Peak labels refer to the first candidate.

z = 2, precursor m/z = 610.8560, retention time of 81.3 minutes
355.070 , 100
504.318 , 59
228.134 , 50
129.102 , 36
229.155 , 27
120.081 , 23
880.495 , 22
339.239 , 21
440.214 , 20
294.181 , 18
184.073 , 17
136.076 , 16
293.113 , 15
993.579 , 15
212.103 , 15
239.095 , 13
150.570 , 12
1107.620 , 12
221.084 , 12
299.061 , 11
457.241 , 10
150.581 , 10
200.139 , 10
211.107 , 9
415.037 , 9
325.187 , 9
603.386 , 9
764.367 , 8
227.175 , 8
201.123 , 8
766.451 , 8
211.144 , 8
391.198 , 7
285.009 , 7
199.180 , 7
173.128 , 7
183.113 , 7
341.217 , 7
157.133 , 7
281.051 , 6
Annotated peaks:
imm F	120.081
imm Y	136.076
a2	200.139
b2-NH3	211.107
b2	228.134
y2	294.181
internal PLK	339.239
b3	341.217
internal INY	391.198
y4	504.318
y5	603.386
y6	766.451
y7	880.495
y8	993.579
y9	1107.620
First choice: ININYVPLKF, very high
Modifications: none; Molecular formula: C60H93N13O14; Error: +0.8 ppm; Matched intensity: 42%; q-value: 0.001; Source protein: Peroxisomal membrane protein 2 (PXMP2, Q9NR77); Residues: 165-174; Species: Homo sapiens; Stretches of unproven order: P7-L8, K9-F10

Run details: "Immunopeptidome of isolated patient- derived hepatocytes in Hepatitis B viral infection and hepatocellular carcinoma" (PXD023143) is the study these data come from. Source species: Homo sapiens. Sample details: extract: HLA-I bound peptides (immunoprecipitation). Prep note: protease digestion skipped. Fragmentation was carried out by HCD, with Orbitrap Fusion Lumos as the instrument.